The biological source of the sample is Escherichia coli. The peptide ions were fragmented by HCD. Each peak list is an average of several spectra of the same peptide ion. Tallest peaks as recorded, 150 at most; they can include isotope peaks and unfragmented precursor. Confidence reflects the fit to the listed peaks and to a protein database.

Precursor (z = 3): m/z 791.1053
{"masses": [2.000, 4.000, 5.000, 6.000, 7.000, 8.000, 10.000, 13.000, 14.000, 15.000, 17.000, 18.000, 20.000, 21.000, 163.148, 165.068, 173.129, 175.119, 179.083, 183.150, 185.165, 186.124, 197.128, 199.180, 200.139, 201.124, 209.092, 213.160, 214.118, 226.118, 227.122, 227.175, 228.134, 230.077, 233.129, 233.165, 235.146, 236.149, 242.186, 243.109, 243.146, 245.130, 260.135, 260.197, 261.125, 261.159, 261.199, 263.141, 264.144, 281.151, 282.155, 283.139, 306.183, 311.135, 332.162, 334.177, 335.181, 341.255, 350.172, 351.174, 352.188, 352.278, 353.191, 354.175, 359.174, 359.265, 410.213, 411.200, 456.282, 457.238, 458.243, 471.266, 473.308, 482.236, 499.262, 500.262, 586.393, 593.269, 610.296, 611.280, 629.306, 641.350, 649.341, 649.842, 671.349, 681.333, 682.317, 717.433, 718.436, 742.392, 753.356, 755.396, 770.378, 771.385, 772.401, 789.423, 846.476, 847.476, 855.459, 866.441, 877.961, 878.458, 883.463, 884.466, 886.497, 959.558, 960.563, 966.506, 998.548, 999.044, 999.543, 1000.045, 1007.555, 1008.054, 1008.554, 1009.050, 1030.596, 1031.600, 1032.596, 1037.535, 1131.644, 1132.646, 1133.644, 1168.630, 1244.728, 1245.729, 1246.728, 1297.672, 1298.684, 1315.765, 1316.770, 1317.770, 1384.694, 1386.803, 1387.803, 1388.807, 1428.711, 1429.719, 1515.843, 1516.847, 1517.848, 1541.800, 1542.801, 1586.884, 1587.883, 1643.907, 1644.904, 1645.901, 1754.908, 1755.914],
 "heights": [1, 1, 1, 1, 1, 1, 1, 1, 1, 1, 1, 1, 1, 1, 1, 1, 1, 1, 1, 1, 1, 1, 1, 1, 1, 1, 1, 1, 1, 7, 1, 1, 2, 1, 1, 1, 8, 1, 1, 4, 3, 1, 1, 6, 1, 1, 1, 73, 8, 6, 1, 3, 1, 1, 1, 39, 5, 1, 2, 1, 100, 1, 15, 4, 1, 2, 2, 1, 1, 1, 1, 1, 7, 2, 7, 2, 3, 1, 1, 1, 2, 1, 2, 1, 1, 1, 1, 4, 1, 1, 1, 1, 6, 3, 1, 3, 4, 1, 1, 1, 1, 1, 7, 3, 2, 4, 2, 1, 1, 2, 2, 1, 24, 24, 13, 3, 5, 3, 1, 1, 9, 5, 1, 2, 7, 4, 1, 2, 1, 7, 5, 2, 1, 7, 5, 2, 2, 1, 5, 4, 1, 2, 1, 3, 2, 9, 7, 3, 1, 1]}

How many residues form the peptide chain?
Residues: 24.

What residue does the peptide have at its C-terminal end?
Residue: lysine (K).

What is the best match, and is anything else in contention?
AGTKAGNKGAEAALTALEMINVLK
Assignment confidence: very high, 99%

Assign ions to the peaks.
1008.054 y20(2+) isotope, 1007.555 y20(2+), 1008.554 y20(2+) 2nd isotope, 1643.907 y16, 1131.644 y10, 1315.765 y12, 1644.904 y16 isotope, 1244.728 y11, 1386.803 y13, 473.308 y4, 260.197 y2, 1030.596 y9, 1515.843 y14, 1316.770 y12 isotope, 1132.646 y10 isotope, 1387.803 y13 isotope, 1245.729 y11 isotope, 717.433 y6, 846.476 y7, 959.558 y8, 243.109 AGN internal, 1516.847 y14 isotope, 1645.901 y16 2nd isotope, 1009.050 y20(2+) 3rd isotope, 1586.884 y15, 1031.600 y9 isotope, 586.393 y5, 359.265 y3, 999.044 y20-NH3(2+), 1587.883 y15 isotope, 999.543 y20-NH3(2+) isotope, 960.563 y8 isotope, 1388.807 y13 2nd isotope, 1317.770 y12 2nd isotope, 886.497 y17(2+), 847.476 y7 isotope, 1517.848 y14 2nd isotope, 1133.644 y10 2nd isotope, 1246.728 y11 2nd isotope, 718.436 y6 isotope, 1000.045 y20-NH3(2+) 2nd isotope, 456.282 y4-NH3, 242.186 y2-H2O, 359.174 MIN internal, 341.255 y3-H2O, 1032.596 y9 2nd isotope, 261.199 y2 isotope, 458.243 MINV internal

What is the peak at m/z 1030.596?
Ion: y9. m/z: 1030.596. Corresponds to the last 9 residues (ALEMINVLK), charge 1+.

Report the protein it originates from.
6,7-dimethyl-8-ribityllumazine synthase (ribE, P61714), residues 129 to 152.

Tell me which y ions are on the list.
y2, y3, y4, y5, y6, y7, y8, y9, y10, y11, y12, y13, y14, y15, y16, y17 and y20.